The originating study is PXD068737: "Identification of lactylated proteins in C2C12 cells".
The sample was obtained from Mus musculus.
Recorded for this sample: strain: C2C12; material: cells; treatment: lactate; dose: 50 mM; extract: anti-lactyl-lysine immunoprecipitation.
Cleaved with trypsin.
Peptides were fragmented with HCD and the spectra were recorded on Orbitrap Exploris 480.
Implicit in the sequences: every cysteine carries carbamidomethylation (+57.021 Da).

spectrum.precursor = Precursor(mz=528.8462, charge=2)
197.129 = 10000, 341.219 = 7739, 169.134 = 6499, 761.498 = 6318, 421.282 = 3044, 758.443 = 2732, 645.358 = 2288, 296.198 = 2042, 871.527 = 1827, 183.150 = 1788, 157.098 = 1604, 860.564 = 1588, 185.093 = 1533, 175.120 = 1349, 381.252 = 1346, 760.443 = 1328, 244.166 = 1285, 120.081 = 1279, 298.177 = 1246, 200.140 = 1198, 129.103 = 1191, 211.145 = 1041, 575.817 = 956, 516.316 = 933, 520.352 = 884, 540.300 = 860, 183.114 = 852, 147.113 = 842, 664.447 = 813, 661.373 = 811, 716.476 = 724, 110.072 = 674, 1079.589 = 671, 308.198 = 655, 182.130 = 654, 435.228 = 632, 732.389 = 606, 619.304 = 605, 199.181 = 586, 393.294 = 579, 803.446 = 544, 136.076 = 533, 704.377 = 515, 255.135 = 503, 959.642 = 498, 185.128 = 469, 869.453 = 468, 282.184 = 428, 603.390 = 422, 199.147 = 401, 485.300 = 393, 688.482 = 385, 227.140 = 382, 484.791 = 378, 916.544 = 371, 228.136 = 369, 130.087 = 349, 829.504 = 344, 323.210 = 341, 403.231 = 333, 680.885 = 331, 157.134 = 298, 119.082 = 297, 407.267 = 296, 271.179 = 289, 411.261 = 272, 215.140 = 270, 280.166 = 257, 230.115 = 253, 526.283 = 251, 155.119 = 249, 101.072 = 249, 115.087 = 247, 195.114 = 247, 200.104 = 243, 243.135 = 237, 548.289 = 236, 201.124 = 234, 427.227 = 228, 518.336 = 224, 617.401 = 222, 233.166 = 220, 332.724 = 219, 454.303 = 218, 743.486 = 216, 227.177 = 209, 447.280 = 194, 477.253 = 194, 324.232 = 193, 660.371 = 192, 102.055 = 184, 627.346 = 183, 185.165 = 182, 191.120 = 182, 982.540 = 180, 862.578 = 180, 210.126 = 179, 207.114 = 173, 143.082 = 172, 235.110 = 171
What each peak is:
  129.103 y1-H2O
  130.087 y1-NH3
  147.113 y1
  169.134 a2
  183.150 PL-CO internal
  195.114 PP internal
  197.129 b2
  199.147 VV internal
  199.181 LI-CO internal
  211.145 PL internal
  227.140 y2-NH3
  227.177 LI internal
  244.166 y2
  296.198 b3
  308.198 PPL internal
  323.210 y3-H2O
  324.232 PLI internal
  332.724 y6 2+
  341.219 y3
  381.252 y7 2+
  407.267 VPPL internal
  421.282 PPLI internal
  454.303 y4
  518.336 PPLIP internal
  603.390 b6
  664.447 y6
  688.482 a7
  716.476 b7
  761.498 y7
  860.564 y8
  959.642 y9
Rank 1: PVVPPLIPPK (99%)
PTMs: none; Precursor error: +3.4 ppm; Bond coverage: 8 of 9